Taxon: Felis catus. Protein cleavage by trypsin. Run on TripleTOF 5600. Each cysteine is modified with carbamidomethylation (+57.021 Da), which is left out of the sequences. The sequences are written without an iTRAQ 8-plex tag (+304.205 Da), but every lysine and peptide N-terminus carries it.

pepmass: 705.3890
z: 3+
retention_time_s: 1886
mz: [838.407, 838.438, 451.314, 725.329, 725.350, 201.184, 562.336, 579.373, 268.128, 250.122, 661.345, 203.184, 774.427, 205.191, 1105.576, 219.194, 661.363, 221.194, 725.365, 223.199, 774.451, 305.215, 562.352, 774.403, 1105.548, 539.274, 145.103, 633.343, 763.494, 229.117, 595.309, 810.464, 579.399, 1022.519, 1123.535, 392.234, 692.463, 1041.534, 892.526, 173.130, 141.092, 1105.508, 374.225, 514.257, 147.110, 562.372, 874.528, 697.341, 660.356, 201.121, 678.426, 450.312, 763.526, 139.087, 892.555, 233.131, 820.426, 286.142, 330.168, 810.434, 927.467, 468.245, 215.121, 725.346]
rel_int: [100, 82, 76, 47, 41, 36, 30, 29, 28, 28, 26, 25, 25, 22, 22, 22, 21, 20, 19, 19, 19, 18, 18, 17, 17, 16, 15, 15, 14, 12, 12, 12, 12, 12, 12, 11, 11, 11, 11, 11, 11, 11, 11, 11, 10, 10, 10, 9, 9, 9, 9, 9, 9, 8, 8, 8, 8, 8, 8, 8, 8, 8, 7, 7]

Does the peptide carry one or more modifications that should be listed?
Yes, report oxidation on M2.

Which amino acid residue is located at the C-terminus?
Lysine, K.

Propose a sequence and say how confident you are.
SM[+15.9949]GELPSTVEALQK
Match probability: 99%
Alternative assignments: none

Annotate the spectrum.
b5 at 838.438, y1 at 451.314, y2 at 579.373, b4-CH4SO at 661.345, b5-CH4SO at 774.427, y2-NH3 at 562.352, b8-H2O at 1105.548, b2 at 539.274, y4 at 763.494, b7 at 1022.519, y3 at 692.463, y5 at 892.526, y5-H2O at 874.528, a4 at 697.341, b5-H2O at 820.426, a5 at 810.434, b4 at 725.346

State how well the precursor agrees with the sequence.
Using the theoretical m/z of 705.3923, one obtains an error of -4.7 ppm.

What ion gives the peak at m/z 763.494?
m/z 763.494, ion y4, the last 4 residues (ALQK), charge 1+.

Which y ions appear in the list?
y1, y2, y3, y4 and y5.